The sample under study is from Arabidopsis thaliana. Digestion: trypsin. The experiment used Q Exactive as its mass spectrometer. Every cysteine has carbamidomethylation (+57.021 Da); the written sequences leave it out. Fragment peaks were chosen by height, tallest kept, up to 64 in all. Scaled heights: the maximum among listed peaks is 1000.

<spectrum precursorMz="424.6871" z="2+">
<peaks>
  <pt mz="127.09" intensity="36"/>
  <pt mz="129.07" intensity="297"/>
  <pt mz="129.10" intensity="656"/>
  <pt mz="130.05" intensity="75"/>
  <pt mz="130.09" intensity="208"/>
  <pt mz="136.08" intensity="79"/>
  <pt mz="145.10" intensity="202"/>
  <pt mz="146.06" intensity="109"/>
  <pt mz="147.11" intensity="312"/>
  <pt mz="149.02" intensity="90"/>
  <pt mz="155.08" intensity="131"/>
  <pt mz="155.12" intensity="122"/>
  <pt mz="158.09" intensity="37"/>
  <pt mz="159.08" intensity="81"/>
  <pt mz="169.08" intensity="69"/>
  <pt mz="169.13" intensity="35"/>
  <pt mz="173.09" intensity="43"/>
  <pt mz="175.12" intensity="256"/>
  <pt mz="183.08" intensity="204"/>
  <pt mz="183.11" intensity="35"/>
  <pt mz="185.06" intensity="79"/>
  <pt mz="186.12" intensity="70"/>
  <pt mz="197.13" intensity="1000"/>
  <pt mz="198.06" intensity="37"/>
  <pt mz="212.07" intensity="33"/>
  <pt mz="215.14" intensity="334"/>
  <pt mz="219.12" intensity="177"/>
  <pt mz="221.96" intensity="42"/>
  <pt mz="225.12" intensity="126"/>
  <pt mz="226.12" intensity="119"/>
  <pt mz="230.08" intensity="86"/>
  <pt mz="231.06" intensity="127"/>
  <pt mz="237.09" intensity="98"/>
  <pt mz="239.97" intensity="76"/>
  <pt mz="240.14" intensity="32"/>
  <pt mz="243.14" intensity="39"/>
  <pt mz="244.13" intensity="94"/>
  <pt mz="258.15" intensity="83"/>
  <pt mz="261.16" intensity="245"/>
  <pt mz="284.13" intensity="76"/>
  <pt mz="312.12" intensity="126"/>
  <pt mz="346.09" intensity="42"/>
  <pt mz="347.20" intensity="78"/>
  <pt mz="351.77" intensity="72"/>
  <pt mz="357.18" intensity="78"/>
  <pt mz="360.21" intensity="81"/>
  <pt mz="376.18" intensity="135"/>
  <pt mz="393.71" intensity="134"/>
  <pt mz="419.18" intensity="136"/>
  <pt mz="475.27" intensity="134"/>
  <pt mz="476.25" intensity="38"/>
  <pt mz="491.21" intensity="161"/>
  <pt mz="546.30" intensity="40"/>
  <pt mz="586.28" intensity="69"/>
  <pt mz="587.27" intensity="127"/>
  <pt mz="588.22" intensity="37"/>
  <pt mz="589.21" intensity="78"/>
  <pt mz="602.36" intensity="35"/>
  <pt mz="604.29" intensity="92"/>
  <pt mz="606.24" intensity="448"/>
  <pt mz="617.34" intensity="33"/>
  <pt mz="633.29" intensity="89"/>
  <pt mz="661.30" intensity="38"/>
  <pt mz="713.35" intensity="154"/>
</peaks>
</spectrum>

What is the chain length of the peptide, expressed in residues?
The peptide is 7 residues long.

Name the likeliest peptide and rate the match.
- EIDDDNK (confidence 99%)

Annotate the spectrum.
[(147.11, "y1"), (261.16, "y2"), (376.18, "y3"), (491.21, "y4"), (606.24, "y5"), (243.14, "b2"), (588.22, "b5"), (129.10, "y1-18"), (130.09, "y1-17"), (244.13, "y2-17"), (589.21, "y5-17"), (225.12, "b2-18"), (215.14, "a2"), (346.09, "int(DDD)")]

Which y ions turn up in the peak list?
y1, y2, y3, y4 and y5.

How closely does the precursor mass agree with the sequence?
Since the calculated m/z is 424.6852, the error works out to +4.4 ppm.

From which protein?
(thale cress) hypothetical protein (AT9943_LOCUS12109, A0A7G2EQP0), residues 75 to 81 (shared; other genes: 3).